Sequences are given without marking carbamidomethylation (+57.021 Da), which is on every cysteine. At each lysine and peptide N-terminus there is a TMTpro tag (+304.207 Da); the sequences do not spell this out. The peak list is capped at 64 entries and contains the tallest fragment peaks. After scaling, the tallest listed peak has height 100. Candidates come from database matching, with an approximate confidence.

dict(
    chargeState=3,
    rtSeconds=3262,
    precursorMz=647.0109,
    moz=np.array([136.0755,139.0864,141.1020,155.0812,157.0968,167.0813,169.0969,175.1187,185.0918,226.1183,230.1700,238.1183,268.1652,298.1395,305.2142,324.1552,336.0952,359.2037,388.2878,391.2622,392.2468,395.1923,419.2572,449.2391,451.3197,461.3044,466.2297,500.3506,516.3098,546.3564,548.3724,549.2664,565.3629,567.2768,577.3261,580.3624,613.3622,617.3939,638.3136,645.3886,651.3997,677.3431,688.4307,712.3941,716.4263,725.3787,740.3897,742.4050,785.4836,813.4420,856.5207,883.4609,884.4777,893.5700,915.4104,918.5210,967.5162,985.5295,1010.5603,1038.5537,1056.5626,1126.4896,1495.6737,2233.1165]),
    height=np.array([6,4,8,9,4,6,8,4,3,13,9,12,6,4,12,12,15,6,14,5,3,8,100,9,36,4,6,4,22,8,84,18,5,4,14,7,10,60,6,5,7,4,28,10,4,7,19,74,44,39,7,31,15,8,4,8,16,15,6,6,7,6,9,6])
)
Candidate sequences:
  NPPEAATAPAS(ph)PK | 0.99
Modifications: phosphorylation on S11 | Calculated mass: 1938.0109 Da | Bonds covered: 10 of 12 | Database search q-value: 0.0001 | Protein match: Neural cell adhesion molecule 1 (Ncam1, P13595) | Observed mass: 1938.011 Da | Order not shown by the fragments: P9-S11
Fragment ions:
* 451.3197 = y1+
* 548.3724 = y2+
* 883.4609 = y5+
* 419.2572 = b1+
* 516.3098 = b2+
* 613.3622 = b3+
* 742.4050 = b4+
* 813.4420 = b5+
* 884.4777 = b6+
* 985.5295 = b7+
* 1056.5626 = b8+
* 617.3939 = y3-H3PO4+
* 688.4307 = y4-H3PO4+
* 785.4836 = y5-H3PO4+
* 856.5207 = y6-H3PO4+
* 725.3787 = b4-NH3+
* 967.5162 = b7-H2O+
* 1038.5537 = b8-H2O+
* 391.2622 = a1+
* 141.1020 = AP-CO internal
* 169.0969 = AP internal
* 298.1395 = PEA internal
* 324.1552 = PPE internal
* 336.0952 = PAS(ph) internal
* 395.1923 = PPEA internal
* 466.2297 = PPEAA internal
* 567.2768 = PPEAAT internal
* 305.2142 = cleaved tag

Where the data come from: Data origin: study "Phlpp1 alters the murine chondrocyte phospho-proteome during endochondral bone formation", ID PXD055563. Species of origin: Mus musculus. Sample details: material: chondrocytes; extract: phosphopeptide enriched (Fe-NTA); fraction: 05. Proteolytic enzyme: trypsin. Note that the instrument was Orbitrap Fusion Lumos.